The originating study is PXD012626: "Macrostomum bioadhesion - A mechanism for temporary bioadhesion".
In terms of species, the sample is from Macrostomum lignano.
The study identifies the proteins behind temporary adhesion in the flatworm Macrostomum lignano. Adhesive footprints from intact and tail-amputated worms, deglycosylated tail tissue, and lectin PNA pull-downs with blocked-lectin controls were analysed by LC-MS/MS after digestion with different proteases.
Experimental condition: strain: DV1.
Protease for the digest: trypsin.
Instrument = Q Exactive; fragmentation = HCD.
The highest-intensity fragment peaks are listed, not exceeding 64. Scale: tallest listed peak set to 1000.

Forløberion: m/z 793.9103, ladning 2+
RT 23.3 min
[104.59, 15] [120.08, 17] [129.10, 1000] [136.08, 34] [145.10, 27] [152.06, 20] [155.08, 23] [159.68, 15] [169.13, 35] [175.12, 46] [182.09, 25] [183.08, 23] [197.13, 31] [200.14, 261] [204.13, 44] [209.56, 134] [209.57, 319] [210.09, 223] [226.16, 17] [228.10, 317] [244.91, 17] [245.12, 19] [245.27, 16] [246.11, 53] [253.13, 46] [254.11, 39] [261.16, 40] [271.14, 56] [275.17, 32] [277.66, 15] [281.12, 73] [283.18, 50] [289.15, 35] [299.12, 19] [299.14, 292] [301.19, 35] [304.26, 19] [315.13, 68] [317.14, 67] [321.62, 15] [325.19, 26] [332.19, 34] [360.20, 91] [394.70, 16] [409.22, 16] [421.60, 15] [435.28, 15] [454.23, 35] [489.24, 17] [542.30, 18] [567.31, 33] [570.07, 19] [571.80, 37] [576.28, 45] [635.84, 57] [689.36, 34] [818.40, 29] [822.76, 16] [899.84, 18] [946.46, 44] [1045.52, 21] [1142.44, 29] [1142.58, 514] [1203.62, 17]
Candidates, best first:
  GSTAKPVQEISEAGGR | 99%
Formula: C65H111N21O25
Mass error: +0.0 ppm
Intensity explained: 41%
Cleavages seen: 11 of 15
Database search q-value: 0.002
Observed mass: 1585.806 Da
Specificity: one end was not made by the enzyme
Order not fixed by the main ion series: G1-T3, A13-G15
Fragment annotation:
[104.59, 15][?] [120.08, 17][?] [129.10, 1000][?] [136.08, 34][?] [145.10, 27][?] [152.06, 20][?] [155.08, 23][?] [159.68, 15][?] [169.13, 35][?] [175.12, 46][y1+] [182.09, 25][?] [183.08, 23][?] [197.13, 31][?] [200.14, 261][?] [204.13, 44][?] [209.56, 134][?] [209.57, 319][?] [210.09, 223][?] [226.16, 17][?] [228.10, 317][b3-H2O+] [244.91, 17][?] [245.12, 19][?] [245.27, 16][?] [246.11, 53][b3+] [253.13, 46][?] [254.11, 39][?] [261.16, 40][?] [271.14, 56][?] [275.17, 32][?] [277.66, 15][?] [281.12, 73][?] [283.18, 50][TAK-H2O internal] [289.15, 35][a4+] [299.12, 19][?] [299.14, 292][b4-H2O+] [301.19, 35][TAK internal] [304.26, 19][?] [315.13, 68][EAGG internal] [317.14, 67][b4+] [321.62, 15][?] [325.19, 26][PVQ internal] [332.19, 34][?] [360.20, 91][y4+] [394.70, 16][?] [409.22, 16][?] [421.60, 15][?] [435.28, 15][?] [454.23, 35][PVQE internal] [489.24, 17][y5+] [542.30, 18][b6+] [567.31, 33][PVQEI internal] [570.07, 19][?] [571.80, 37][y11++] [576.28, 45][y6+] [635.84, 57][y12++] [689.36, 34][y7+] [818.40, 29][y8+] [822.76, 16][?] [899.84, 18][?] [946.46, 44][y9+] [1045.52, 21][y10+] [1142.44, 29][?] [1142.58, 514][y11+] [1203.62, 17][?]